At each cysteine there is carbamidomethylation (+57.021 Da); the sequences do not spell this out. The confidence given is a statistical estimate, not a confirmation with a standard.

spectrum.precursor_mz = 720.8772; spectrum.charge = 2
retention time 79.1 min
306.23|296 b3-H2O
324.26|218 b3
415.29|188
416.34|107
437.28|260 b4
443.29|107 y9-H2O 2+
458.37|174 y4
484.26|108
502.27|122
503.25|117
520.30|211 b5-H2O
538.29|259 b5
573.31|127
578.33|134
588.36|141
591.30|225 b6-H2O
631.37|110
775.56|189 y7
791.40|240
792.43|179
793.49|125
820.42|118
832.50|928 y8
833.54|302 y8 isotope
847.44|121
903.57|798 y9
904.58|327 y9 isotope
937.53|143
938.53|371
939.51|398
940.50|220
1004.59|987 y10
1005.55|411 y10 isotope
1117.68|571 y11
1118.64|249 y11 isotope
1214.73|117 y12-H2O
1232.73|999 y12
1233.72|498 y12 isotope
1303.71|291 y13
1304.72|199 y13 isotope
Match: HADLTAGTSELIGR
Match confidence: 99%
PTMs: none
Molecular formula: C60H101N19O22
Calculated monoisotopic mass: 1439.7369 Da
Matched intensity: 74%
Bond coverage: 8 of 13
Organism: Bdellovibrio bacteriovorus

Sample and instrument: Sample details: organism: Bdellovibrio bacteriovorus; material: cells; extract: sucrose gradient top fraction (soluble cytosolic proteins); method: LTQ Orbitrap Velos, CID, 120 min stepped gradient. Digestion was done with trypsin. MS2 fragmentation method: CID. Fragment masses are of low resolution, good to about 0.5 m/z.